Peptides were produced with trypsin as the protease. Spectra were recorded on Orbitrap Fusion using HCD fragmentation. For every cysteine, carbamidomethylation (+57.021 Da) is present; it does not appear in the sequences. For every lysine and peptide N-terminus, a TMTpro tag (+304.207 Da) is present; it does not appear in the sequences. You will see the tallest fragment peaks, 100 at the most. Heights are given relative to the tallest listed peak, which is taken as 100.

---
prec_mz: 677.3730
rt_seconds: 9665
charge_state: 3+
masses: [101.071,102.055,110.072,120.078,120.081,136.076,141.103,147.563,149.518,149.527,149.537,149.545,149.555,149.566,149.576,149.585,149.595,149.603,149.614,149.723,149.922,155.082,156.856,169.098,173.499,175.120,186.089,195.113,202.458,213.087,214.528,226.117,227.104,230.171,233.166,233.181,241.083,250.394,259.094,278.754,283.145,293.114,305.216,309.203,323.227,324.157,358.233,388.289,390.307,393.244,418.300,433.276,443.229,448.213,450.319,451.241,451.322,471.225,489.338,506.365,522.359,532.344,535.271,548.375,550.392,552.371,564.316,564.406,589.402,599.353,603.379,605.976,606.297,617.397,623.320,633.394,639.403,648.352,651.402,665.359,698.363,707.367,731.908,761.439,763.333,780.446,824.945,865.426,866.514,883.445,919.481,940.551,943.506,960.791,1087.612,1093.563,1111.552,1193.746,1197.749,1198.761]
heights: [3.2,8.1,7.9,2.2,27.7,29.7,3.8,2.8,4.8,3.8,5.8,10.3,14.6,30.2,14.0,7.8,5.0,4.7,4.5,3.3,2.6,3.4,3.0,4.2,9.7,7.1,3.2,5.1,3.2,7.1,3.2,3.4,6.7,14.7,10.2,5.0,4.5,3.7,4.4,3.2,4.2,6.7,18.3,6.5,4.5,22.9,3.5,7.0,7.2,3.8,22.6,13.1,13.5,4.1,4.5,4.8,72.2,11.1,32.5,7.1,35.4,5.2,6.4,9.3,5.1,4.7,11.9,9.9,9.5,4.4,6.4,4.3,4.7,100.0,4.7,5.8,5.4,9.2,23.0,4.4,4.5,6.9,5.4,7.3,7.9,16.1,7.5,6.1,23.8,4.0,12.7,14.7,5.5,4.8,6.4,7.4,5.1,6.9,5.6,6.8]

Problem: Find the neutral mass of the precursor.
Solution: It is 2029.097 Da, since (m/z − 1.00728) × 3 gives that value.

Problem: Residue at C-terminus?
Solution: K = lysine.

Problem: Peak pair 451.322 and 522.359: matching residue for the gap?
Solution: Observed difference: 71.037. Matching residue: alanine (A). Residue mass: 71.037.

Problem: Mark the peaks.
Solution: 451.322 (y1), 522.359 (y2), 651.402 (y3), 780.446 (y4), 943.506 (y5), 707.367 (y9++), 418.300 (b1), 489.338 (b2), 617.397 (b3), 940.551 (b6), 1087.612 (b7), 633.394 (y3-H2O), 698.363 (y9-H2O++), 390.307 (a1), 589.402 (a3), 195.113 (internal-PP), 226.117 (internal-QP), 227.104 (internal-PE), 241.083 (internal-EE-H2O), 259.094 (internal-EE), 293.114 (internal-YE), 324.157 (internal-PPE), 471.225 (internal-PPEF), 763.333 (internal-PPEFYE), 101.071 (immonium Q), 102.055 (immonium E), 120.081 (immonium F), 136.076 (immonium Y), 305.216 (intact tag)

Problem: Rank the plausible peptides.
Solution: LAQPPEFYEEAK
Estimated confidence: confident
Other possibilities: n/a

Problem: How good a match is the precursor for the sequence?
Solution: From the calculated m/z, 677.3745, an error of -2.2 ppm follows.